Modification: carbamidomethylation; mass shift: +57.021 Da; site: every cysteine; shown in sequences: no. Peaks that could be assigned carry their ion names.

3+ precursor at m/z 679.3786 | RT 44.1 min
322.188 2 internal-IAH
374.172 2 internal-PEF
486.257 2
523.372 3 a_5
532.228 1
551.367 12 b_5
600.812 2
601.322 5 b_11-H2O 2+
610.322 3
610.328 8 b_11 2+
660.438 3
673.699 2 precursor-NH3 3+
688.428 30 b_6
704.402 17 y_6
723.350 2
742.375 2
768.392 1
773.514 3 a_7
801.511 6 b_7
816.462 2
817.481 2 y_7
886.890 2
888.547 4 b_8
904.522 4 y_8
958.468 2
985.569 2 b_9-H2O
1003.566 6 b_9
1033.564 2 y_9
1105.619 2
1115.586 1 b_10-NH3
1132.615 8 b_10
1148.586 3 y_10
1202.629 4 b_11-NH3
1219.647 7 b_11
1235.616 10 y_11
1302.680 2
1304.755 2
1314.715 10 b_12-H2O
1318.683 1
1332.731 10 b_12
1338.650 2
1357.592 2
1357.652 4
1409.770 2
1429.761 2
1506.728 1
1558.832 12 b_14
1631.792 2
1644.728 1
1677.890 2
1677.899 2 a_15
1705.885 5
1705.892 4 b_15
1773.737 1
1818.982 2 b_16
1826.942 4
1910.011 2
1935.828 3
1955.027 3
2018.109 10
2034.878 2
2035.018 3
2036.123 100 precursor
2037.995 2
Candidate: RPIIAHISDESLPEFIAK
Certainty: 99%
Calculated monoisotopic mass: 2035.1102 Da | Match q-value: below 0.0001 | Protein match: Shikimate kinase (aroK, A0A3M7LBW0) | Residues: 118-135 | Order not fixed by the main ion series: R1-A5, P13-E14, A17-K18

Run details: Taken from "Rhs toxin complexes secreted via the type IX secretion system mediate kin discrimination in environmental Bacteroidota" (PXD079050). Taxon: Chryseobacterium nematophagum. Overnight culture supernatants were filtered and proteins precipitated with TCA, then digested with trypsin by FASP. Peptides were run by nanoLC on a C18 Aurora column coupled to a timsTOF HT in DDA-PASEF mode. Proteins were cut into peptides with trypsin. Instrument = timsTOF HT.